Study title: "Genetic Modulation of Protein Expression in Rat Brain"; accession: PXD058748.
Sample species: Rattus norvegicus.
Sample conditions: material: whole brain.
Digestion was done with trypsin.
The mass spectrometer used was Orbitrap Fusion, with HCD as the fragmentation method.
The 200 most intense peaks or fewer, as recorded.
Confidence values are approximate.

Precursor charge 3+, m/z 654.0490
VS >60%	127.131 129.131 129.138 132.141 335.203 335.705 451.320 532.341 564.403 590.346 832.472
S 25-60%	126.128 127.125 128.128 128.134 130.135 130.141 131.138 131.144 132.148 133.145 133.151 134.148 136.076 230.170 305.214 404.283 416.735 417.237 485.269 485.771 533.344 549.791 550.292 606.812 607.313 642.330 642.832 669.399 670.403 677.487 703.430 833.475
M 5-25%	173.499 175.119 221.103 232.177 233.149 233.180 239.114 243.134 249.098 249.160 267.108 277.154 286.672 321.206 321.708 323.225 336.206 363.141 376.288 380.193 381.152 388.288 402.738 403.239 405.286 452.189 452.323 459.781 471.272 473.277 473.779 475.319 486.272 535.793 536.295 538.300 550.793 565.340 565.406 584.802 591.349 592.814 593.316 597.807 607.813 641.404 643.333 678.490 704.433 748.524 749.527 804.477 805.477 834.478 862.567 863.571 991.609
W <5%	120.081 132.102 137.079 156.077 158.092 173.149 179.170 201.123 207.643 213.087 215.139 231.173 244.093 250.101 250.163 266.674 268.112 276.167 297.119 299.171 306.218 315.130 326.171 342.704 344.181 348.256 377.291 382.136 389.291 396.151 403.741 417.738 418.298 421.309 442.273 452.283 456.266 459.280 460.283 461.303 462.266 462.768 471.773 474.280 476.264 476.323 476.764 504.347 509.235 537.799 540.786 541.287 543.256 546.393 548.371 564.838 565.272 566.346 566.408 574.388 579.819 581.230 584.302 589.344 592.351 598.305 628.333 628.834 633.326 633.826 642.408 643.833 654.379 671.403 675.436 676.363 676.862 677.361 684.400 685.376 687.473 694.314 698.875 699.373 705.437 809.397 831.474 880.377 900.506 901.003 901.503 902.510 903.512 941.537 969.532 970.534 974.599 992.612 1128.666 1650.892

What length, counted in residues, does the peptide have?
It has 12 residues.

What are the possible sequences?
(tmtpro)-VADLEHENALLK(tmtpro)
Posterior probability: 99%
Runners-up: none

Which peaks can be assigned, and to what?
129.138 tag reporter | 832.472 b5 | 451.320 y1 | 590.346 b3 | 132.141 tag reporter | 127.131 tag reporter | 129.131 tag reporter | 564.403 y2 | 131.144 tag reporter | 132.148 tag reporter | 133.151 tag reporter | 128.134 tag reporter | 833.475 b5 isotope | 485.269 b6^2+ | 606.812 b8^2+ | 134.148 tag reporter | 549.791 b7^2+ | 128.128 tag reporter | 130.141 tag reporter | 126.128 tag reporter | 607.313 b8^2+ isotope | 130.135 tag reporter | 131.138 tag reporter | 133.145 tag reporter | 485.771 b6^2+ isotope | 127.125 tag reporter | 642.330 b9^2+ | 404.283 b1 | 703.430 b4 | 550.292 b7^2+ isotope | 642.832 b9^2+ isotope | 305.214 cleaved tag | 677.487 y3 | 267.108 int EH | 591.349 b3 isotope | 804.477 a5 | 452.323 y1 isotope | 862.567 y5 | 249.098 int EH-H2O | 704.433 b4 isotope | 748.524 y4 | 376.288 a1 | 607.813 b8^2+ 2nd isotope | 239.114 int EH-CO | 678.490 y3 isotope | 475.319 b2 | 749.527 y4 isotope | 834.478 b5 2nd isotope | 863.571 y5 isotope | 643.333 b9^2+ 2nd isotope | 452.189 int HENA | 991.609 y6 | 805.477 a5 isotope | 550.793 b7^2+ 2nd isotope | 380.193 int LEH | 597.807 b8-H2O^2+ | 381.152 int HEN | 486.272 b6^2+ 2nd isotope | 405.286 b1 isotope | 243.134 int LE | 363.141 int HEN-H2O | 215.139 int LE-CO | 476.764 b6-H2O^2+ isotope | 969.532 b6 | 476.264 b6-H2O^2+ | 705.437 b4 2nd isotope | 244.093 int EN | 633.326 b9-H2O^2+ | 315.130 int ENA | 299.171 int NAL | 992.612 y6 isotope | 592.351 b3 2nd isotope | 268.112 int EH isotope | 699.373 b10^2+ isotope | 941.537 a6 | 540.786 b7-H2O^2+ | 564.838 y7^2+ | 675.436 a4 | 396.151 int EHE | 1128.666 y7 | 970.534 b6 isotope | 598.305 b8-H2O^2+ isotope | 643.833 b9^2+ 3rd isotope | 509.235 int LEHE | 698.875 b10^2+ | 250.101 int EH-H2O isotope | 541.287 b7-H2O^2+ isotope | 297.119 int ENA-H2O | 476.323 b2 isotope | 633.826 b9-H2O^2+ isotope | 377.291 a1 isotope | 306.218 cleaved tag isotope | 546.393 y2-H2O

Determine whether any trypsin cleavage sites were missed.
No.

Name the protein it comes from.
Unconventional myosin-Vb (Myo5b, P70569), residues 1019 to 1030.

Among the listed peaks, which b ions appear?
b1, b2, b3, b4, b5, b6, b7, b8, b9 and b10.